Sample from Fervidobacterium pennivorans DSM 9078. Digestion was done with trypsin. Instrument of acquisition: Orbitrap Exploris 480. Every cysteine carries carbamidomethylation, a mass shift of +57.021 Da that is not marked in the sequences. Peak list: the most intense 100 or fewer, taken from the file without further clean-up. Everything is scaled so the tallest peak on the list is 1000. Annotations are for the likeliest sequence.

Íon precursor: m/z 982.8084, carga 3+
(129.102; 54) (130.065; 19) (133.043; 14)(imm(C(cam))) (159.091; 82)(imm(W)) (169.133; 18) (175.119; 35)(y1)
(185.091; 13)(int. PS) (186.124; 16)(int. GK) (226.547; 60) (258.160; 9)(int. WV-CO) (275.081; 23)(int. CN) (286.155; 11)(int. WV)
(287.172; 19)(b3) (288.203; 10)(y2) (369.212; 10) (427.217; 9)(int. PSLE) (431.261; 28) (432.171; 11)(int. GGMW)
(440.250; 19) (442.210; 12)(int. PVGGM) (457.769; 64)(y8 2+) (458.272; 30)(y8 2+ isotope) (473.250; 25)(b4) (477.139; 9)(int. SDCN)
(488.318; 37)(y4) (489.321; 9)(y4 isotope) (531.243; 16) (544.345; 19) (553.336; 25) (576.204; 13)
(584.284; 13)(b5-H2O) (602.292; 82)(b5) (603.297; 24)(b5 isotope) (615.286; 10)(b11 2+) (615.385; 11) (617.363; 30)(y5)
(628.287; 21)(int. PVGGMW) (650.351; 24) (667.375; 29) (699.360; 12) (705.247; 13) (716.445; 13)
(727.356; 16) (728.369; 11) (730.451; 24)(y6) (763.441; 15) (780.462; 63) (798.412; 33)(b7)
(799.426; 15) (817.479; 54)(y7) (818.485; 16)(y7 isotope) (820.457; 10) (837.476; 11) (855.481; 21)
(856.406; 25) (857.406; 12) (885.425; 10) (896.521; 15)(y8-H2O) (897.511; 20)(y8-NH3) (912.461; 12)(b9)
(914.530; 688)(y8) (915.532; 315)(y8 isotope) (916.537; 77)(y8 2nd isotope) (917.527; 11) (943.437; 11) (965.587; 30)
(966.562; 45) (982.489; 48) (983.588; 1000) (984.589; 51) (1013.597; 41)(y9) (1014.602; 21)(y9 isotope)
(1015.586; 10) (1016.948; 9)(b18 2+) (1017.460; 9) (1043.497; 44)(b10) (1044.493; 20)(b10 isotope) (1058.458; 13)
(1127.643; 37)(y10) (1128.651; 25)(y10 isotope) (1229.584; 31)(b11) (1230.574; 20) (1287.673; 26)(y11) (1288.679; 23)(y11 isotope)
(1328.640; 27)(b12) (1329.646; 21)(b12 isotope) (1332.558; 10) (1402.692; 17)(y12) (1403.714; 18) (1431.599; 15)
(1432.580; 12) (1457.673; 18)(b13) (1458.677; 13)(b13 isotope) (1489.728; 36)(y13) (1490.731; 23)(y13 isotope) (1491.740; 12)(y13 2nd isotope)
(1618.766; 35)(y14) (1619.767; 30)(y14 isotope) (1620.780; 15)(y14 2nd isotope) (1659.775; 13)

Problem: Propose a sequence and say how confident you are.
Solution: TGKWEPVGGMWVESDCNVPSLESLIR, 0.99

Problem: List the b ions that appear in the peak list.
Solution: b3, b4, b5, b7, b9, b10, b11, b12, b13 and b18.